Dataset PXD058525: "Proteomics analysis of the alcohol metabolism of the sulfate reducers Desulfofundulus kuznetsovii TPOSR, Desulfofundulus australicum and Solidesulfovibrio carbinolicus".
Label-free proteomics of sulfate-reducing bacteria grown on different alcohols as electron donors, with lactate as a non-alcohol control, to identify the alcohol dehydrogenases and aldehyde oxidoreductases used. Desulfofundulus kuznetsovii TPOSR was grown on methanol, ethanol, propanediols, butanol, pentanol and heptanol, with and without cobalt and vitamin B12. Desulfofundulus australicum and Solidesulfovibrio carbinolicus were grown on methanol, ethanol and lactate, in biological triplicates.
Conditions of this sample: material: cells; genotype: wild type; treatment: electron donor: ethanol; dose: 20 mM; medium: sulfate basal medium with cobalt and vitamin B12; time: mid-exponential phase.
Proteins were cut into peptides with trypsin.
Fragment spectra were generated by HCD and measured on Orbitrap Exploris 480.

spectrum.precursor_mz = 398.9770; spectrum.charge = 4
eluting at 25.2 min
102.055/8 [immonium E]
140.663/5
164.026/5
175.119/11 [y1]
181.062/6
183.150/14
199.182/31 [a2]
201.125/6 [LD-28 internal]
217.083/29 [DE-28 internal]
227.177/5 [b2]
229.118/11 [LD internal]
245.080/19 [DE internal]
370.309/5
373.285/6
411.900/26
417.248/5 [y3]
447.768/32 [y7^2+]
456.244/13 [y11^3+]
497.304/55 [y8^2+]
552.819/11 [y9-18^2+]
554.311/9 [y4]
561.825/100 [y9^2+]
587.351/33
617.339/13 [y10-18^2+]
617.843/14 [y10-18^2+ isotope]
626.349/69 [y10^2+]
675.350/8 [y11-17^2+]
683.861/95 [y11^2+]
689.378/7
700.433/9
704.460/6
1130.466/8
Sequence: LLDEEVARLHLER
ID confidence: 0.99
Chemical formula: C69H117N21O22 | Error: +6.7 ppm | Explained intensity: 81% | Backbone bonds with an ion: 8 of 12 | From protein: Adenosylhomocysteinase (ahcY, A0A4P6HHK5) | Residues: 431-443 | Order not fixed by the main ion series: A7-L9, L11-E12